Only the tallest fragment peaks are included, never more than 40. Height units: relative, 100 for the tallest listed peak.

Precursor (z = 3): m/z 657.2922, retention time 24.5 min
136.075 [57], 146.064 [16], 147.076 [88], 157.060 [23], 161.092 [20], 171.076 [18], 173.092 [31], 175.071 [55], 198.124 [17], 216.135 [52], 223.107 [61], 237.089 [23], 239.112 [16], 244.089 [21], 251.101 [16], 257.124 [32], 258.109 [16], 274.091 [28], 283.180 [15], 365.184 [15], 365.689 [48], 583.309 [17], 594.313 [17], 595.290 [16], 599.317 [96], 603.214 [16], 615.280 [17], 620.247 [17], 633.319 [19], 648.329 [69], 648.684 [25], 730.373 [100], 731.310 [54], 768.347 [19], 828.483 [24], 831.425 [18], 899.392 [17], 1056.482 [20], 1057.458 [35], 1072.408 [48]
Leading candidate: [+42.0106]-MEYHQPEDPAPGKAGTAE (prob. 60%)
Measured neutral mass: 1968.855 Da
Assigned peaks: 136.075 imm(Y); 146.064 a1; 365.689 y8^2+; 633.319 y7; 730.373 y8; 1072.408 b8

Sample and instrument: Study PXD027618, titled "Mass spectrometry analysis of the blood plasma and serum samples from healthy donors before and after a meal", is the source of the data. The sample originates from Homo sapiens. Healthy donors gave serum before a meal and 3, 5, 7 and 9 h after a meal to follow how microbiota-derived (non-human) peptides in the bloodstream change over time after food intake. Serum peptidomes were searched against a combined human and human-microbiota protein database. Experimental condition: material: blood serum; clinical group: healthy; extract: endogenous peptides (below 10 kDa ultrafiltrate, C18 desalted). Enzyme: none (no digestion step). The experiment used Q Exactive HF as its mass spectrometer.